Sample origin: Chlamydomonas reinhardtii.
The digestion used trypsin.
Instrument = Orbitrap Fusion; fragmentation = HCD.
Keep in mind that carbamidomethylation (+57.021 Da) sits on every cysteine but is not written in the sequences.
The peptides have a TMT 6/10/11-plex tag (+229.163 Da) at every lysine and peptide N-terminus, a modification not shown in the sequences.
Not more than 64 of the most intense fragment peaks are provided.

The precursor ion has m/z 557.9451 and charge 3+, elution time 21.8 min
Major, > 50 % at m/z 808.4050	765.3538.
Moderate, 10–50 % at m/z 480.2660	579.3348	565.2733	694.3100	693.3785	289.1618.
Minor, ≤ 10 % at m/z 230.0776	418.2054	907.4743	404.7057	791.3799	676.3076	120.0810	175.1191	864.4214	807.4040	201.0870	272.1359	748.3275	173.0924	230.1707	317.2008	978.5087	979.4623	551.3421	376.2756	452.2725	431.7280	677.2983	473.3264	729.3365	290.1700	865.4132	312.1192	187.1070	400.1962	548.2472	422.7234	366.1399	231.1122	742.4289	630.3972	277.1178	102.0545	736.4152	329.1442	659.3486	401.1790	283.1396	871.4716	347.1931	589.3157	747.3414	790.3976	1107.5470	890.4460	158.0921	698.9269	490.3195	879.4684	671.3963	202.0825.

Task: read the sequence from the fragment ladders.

The precursor has m/z 557.9451 and charge 3+, which gives a neutral mass of 1670.813 Da.

The y series is read from the C-terminus and starts from water plus a proton (19.018):
y1 175.1191: +156.1013 = R
y2 289.1618: +114.0427 = N
y3 418.2054: +129.0436 = E
y4 565.2733: +147.0679 = F
y5 694.3100: +129.0367 = E
y6 765.3538: +71.0438 = A
y7 864.4214: +99.0676 = V
What is left from the last y ion to MH+: 807.40 = a gap, not read here

The b ladder begins at 1.007 (a proton) and is read from the N-terminus:
b1 317.2008: +316.1935 = S with the terminal +229.16
b2 480.2660: +163.0652 = Y
b3 579.3348: +99.0688 = V
b4 693.3785: +114.0437 = N
b5 808.4050: +115.0265 = D
b6 907.4743: +99.0693 = V
b7 978.5087: +71.0344 = A
b8 1107.5470: +129.0383 = E

This spectrum was matched to SYVNDVAEFENR, which has a computed mass of 1670.810 Da.

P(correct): 99%
Fragment ions:
y1: 175.1191
y2: 289.1618
y3: 418.2054
y4: 565.2733
y4++: 283.1396
y5: 694.3100
y6: 765.3538
y7: 864.4214
b1: 317.2008
b2: 480.2660
b3: 579.3348
b4: 693.3785
b5: 808.4050
b6: 907.4743
b7: 978.5087
b8: 1107.5470
y1-NH3: 158.0921
y2-NH3: 272.1359
y3-H2O: 400.1962
y3-NH3: 401.1790
y4-NH3: 548.2472
y5-H2O: 676.3076
y6-H2O: 747.3414
y6-NH3: 748.3275
b5-H2O: 790.3976
b5-NH3: 791.3799
b6-NH3: 890.4460
a2: 452.2725
a3: 551.3421
internal AE-CO: 173.0924
internal AE: 201.0870
internal ND-CO: 202.0825
internal ND: 230.0776
internal EF: 277.1178
internal VND: 329.1442
immonium E: 102.0545
immonium F: 120.0810
tag ion: 230.1707